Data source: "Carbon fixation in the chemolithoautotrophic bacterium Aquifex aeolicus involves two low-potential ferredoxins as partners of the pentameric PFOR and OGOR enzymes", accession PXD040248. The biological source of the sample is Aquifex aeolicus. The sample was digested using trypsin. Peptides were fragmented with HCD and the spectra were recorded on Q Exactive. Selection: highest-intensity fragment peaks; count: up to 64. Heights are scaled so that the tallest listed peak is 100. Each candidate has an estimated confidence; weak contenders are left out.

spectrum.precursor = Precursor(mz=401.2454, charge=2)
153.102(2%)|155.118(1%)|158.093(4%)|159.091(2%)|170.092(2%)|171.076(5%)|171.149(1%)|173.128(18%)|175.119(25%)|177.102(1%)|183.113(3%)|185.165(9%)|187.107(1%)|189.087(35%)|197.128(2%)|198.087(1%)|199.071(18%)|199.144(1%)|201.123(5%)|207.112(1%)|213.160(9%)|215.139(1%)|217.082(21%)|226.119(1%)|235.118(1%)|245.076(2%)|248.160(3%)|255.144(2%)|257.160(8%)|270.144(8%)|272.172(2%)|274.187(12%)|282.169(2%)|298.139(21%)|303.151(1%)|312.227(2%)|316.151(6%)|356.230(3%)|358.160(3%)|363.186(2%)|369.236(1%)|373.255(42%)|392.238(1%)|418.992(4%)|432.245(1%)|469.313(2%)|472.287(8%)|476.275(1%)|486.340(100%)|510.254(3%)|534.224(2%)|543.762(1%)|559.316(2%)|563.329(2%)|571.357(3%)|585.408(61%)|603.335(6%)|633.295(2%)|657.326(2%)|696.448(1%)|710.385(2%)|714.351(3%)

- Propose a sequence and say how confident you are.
  DTVLVVR
Confidence: 99%
Other contenders: nothing close

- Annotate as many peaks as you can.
  486.340 = y(4), 585.408 = y(5), 373.255 = y(3), 189.087 = a(2), 175.119 = y(1), 217.082 = b(2), 298.139 = b(3)-H2O, 173.128 = int TV-CO, 199.071 = b(2)-H2O, 274.187 = y(2), 185.165 = int VL-CO, 213.160 = int VL, 257.160 = y(2)-NH3, 316.151 = b(3), 201.123 = int TV, 158.093 = y(1)-NH3, 356.230 = y(3)-NH3, 183.113 = int TV-H2O, 312.227 = int VLV, 469.313 = y(4)-NH3, 171.149 = int VV-CO, 199.144 = int VV, 392.238 = prec-H2O^2+

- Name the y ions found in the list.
  y1, y2, y3, y4 and y5.

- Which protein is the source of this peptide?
  Large ribosomal subunit protein uL24 (rplX, O67569), residues 10 to 16.